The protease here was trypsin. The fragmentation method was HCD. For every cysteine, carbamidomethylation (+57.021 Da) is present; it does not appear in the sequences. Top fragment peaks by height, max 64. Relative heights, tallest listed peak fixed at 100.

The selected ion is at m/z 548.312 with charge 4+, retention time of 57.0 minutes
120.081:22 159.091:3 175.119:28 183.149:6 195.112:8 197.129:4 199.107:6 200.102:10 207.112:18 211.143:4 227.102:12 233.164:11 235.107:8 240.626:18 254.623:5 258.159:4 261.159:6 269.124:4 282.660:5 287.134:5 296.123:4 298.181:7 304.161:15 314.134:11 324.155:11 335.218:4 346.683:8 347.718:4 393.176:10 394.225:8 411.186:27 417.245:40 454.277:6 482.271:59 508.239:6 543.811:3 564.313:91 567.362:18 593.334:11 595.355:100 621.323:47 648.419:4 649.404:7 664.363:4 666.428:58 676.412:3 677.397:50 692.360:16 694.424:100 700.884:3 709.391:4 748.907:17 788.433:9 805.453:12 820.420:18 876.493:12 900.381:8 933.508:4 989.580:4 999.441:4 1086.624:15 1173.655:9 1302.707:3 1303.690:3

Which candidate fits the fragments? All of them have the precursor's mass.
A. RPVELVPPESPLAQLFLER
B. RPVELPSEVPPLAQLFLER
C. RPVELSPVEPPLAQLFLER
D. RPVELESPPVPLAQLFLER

Option A. Totals of matched b and y ions: 18 for A, 14 for B, 14 for C and 14 for D.

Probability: 0.99
What each peak is: y1 = 175.119, y2 = 304.161, y3 = 417.245, y4 = 564.313, y4++ = 282.660, y5 = 677.397, y6 = 805.453, y7 = 876.493, y8 = 989.580, y9 = 1086.624, y10 = 1173.655, y11 = 1302.707, y13++ = 748.907, b4 = 482.271, b5 = 595.355, b5++ = 298.181, b6 = 694.424, b6++ = 347.718, y2-NH3 = 287.134, y6-NH3 = 788.433, y6-H2O++ = 394.225, b3-H2O = 335.218, b6-H2O = 676.412, a4 = 454.277, a5 = 567.362, a6 = 666.428, internal PL-CO = 183.149, internal PP = 195.112, internal PV = 197.129, internal PE-CO = 199.107, internal AQ = 200.102, internal PL = 211.143, internal PE = 227.102, internal LF-CO = 233.164, internal LF = 261.159, internal PES-H2O = 296.123, internal PES = 314.134, internal PPE = 324.155, internal PPES = 411.186, internal PPESP = 508.239, internal PPESPL = 621.323, Imm-F = 120.081